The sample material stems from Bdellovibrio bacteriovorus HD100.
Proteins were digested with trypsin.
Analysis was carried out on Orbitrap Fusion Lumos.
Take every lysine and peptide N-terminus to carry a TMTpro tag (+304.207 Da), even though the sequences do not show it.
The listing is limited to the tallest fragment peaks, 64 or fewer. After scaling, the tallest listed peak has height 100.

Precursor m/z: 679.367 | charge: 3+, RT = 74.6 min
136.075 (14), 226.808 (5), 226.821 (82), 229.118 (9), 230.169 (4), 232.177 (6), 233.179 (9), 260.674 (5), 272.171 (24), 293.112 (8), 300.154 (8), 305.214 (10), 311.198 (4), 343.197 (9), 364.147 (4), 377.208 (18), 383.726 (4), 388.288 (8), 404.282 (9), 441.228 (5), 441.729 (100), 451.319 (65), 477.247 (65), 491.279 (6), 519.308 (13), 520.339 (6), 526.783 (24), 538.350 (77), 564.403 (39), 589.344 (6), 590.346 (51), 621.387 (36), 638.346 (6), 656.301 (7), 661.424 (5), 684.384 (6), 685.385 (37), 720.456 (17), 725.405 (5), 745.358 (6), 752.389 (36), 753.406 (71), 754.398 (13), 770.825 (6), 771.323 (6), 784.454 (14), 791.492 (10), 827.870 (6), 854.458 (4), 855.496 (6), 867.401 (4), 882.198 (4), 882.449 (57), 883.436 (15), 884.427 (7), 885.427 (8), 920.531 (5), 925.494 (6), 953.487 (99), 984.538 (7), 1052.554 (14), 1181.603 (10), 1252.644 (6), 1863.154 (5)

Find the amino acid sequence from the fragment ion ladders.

Precursor at m/z 679.367 and 3+, hence neutral mass 2035.079 Da.

Reading from the C-terminal end, the y series starts at water plus a proton (19.018):
y1 451.319: +432.301 = K(+304.21)
y2 538.350: +87.031 = S
y3 685.385: +147.035 = M(+15.99)
y4 784.454: +99.069 = V
y5 855.496: +71.042 = A
y6 984.538: +129.042 = E
Final y -> MH+: 1051.55 = residues not identified by this step

b ions, from the N-terminus, starting at a proton (1.007):
b1 404.282: +403.275 = V with the terminal +304.21
b2 519.308: +115.026 = D
b3 590.346: +71.038 = A
b4 753.406: +163.060 = Y
b5 882.449: +129.043 = E
b6 953.487: +71.038 = A
b7 1052.554: +99.067 = V
b8 1181.603: +129.049 = E
b9 1252.644: +71.041 = A

The peptide matched here is VDAYEAVEAVM(+15.99)SK; its mass is calculated as 2035.079 Da.

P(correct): 99%
Fragment matches: {"953.487": "b(6)", "538.350": "y(2)", "753.406": "b(4)", "451.319": "y(1)", "882.449": "b(5)", "590.346": "b(3)", "685.385": "y(3)", "621.387": "y(3)-CH4SO", "720.456": "y(4)-CH4SO", "1052.554": "b(7)", "784.454": "y(4)", "136.075": "imm(Y)", "519.308": "b(2)", "305.214": "cleaved tag", "791.492": "y(5)-CH4SO", "1181.603": "b(8)", "404.282": "b(1)", "229.118": "internal VE", "343.197": "y(3)²⁺", "300.154": "internal EAV", "293.112": "internal YE", "984.538": "y(6)", "520.339": "y(2)-H2O", "855.496": "y(5)", "1252.644": "b(9)", "925.494": "a(6)", "920.531": "y(6)-CH4SO", "260.674": "y(2)-H2O²⁺", "854.458": "a(5)", "383.726": "y(4)-H2O²⁺", "364.147": "internal AYE", "311.198": "y(3)-CH4SO²⁺"}